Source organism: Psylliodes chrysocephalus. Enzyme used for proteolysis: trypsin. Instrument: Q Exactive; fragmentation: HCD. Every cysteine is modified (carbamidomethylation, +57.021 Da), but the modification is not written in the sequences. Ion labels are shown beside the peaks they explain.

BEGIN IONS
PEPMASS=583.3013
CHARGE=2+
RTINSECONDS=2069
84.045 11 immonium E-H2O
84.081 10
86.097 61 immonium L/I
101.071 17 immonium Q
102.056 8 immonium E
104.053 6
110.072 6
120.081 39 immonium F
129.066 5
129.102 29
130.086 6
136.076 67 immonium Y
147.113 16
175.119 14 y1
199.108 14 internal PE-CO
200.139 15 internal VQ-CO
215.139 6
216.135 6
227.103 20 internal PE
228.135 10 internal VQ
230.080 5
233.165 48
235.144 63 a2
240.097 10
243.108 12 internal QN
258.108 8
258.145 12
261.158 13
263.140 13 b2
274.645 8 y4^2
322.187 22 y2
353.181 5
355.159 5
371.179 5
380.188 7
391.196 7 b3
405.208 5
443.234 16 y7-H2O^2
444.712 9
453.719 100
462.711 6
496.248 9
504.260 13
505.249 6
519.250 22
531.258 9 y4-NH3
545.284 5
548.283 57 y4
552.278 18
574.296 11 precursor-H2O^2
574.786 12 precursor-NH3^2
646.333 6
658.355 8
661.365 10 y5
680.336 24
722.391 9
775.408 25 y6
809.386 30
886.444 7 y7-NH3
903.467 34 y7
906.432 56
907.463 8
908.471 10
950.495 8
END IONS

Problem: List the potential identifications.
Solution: YVQNIPEFR [secure, 99%]